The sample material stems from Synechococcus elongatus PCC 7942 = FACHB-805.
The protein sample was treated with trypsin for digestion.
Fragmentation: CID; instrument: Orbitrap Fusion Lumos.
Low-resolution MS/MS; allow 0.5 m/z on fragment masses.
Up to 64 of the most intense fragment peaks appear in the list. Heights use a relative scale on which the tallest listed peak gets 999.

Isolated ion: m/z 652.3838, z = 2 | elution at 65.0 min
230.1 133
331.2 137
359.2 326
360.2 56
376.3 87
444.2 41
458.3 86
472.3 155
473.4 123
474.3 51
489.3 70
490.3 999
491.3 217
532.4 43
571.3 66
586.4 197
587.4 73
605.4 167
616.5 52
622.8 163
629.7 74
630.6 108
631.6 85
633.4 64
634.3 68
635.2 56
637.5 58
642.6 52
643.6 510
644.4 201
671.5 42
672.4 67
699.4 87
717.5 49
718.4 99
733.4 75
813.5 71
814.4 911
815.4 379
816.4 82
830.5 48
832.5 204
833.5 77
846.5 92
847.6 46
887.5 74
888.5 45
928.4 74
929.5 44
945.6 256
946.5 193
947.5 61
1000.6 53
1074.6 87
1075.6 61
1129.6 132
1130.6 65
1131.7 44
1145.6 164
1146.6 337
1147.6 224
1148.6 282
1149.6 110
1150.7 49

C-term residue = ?
Residue: lysine (K).

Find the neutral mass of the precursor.
1302.753 Da [(m/z − 1.00728) × 2].

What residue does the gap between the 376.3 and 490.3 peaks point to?
The residue matching the gap of 114.0 is asparagine (N), residue mass 114.0.

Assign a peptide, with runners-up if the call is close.
[+229.1629]-ELNLDNK[+229.1629]
Estimated probability: 99%
Other contenders: none in contention

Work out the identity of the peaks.
331.2 → a1
359.2 → b1
360.2 → b1 13C
376.3 → y1
472.3 → b2
490.3 → y2
491.3 → y2 13C
586.4 → b3
605.4 → y3
643.6 → parent-H2O²⁺
671.5 → a4
699.4 → b4
718.4 → y4
814.4 → b5
815.4 → b5 13C
832.5 → y5
833.5 → y5 13C
945.6 → y6
946.5 → y6 13C

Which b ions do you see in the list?
b1, b2, b3, b4 and b5.

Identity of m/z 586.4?
m/z 586.4 represents b3, namely the first 3 residues (ELN), charge 1+.